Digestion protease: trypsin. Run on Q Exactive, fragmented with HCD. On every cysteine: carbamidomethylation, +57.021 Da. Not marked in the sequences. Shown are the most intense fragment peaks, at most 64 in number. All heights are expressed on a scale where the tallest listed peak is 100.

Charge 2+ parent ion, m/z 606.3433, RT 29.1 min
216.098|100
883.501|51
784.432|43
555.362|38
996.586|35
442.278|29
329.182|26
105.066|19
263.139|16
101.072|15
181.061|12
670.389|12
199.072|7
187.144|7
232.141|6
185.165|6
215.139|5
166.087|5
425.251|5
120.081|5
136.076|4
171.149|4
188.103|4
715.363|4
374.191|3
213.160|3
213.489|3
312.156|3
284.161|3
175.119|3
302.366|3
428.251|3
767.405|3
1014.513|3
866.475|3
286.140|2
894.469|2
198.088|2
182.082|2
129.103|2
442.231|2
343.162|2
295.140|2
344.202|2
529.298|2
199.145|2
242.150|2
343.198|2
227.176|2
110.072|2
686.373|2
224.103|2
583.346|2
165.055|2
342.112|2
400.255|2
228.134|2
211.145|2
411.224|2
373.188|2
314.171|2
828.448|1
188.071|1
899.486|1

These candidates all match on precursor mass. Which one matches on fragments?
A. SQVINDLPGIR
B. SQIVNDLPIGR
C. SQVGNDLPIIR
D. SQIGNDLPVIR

B, that is, SQIVNDLPIGR.

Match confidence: almost certain
Explained peaks:
- 175.119: y1 +R
- 232.141: y2 +G
- 442.278: y4 +PI
- 555.362: y5 +L
- 670.389: y6 +D
- 784.432: y7 +N
- 883.501: y8 +V
- 996.586: y9 +I
- 216.098: b2 +SQ
- 329.182: b3 +I
- 428.251: b4 +V
- 425.251: y4-NH3
- 767.405: y7-NH3
- 866.475: y8-NH3
- 198.088: b2-H2O
- 199.072: b2-NH3
- 312.156: b3-NH3
- 411.224: b4-NH3
- 188.103: a2
- 400.255: a4
- 185.165: internal-IV-CO
- 211.145: internal-LP
- 213.160: internal-IV
- 242.150: internal-QI
- 343.162: internal-NDL
- 442.231: internal-IVND
- 101.072: Q immonium